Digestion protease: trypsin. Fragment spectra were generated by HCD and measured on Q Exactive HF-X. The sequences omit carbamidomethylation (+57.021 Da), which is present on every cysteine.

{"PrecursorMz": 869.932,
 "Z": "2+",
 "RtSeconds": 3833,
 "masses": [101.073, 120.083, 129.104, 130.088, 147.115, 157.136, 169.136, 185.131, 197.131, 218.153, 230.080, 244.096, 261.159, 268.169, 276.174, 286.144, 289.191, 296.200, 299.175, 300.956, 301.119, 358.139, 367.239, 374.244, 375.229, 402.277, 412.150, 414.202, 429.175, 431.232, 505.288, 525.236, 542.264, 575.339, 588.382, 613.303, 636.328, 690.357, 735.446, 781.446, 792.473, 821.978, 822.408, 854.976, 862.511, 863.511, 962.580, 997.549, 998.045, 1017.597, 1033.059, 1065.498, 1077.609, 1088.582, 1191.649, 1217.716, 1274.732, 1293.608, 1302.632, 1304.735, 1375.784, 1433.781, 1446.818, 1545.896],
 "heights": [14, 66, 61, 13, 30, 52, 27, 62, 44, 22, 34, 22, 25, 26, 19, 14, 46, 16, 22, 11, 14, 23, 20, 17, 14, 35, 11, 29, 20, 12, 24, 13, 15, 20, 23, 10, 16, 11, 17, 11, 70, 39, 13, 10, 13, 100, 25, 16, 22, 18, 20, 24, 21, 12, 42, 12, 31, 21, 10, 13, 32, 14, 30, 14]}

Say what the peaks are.
147.115 = y1 +K, 261.159 = y2 +N, 374.244 = y3 +L, 505.288 = y4 +M, 636.328 = y5 +M, 822.408 = y6 +W, 1065.498 = y8 +DQ, 1293.608 = y10 +DL, 129.104 = y1-H2O, 130.088 = y1-NH3, 101.073 = imm(Q), 120.083 = imm(F)

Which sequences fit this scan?
LGFQDLDQWMMLNK
ID confidence: 0.98
Next best: -

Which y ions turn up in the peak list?
y1, y2, y3, y4, y5, y6, y8 and y10.

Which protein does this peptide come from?
GNAT family N-acetyltransferase (CKN69_06790, A0A7Z8CYK1, Carnobacterium divergens), residues 244 to 257.

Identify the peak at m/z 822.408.
The ion observed at m/z 822.408 is y6. It represents the last 6 residues (WMMLNK), charge 1+.

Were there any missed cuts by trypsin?
No.